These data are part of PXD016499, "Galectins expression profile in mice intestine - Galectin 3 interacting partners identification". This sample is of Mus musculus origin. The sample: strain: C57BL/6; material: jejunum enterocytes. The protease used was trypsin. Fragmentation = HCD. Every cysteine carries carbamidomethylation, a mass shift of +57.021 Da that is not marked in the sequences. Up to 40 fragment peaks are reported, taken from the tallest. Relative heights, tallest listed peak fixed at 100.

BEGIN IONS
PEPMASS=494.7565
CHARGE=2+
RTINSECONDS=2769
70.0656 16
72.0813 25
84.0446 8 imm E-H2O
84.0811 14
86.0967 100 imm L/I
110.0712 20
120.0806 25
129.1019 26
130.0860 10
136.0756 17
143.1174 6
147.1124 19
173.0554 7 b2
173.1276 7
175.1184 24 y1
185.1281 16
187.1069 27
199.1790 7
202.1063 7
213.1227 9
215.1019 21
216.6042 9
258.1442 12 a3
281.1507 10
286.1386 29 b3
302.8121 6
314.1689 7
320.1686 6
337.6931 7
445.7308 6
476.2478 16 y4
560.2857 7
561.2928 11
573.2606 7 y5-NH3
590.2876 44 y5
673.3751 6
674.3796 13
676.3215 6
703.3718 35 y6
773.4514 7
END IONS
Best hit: DGLLNTAER
Confidence: high, 99%
Competing matches: n/a
Modified residues: none; Calculated monoisotopic mass: 987.4985 Da; Backbone bonds with an ion: 5 of 8; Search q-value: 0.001; Protein: Phospholipase B1, membrane-associated (Plb1, Q3TTY0); Position in protein: 324-332; Organism: Mus musculus; Stretches of unproven order: D1-G2, T6-E8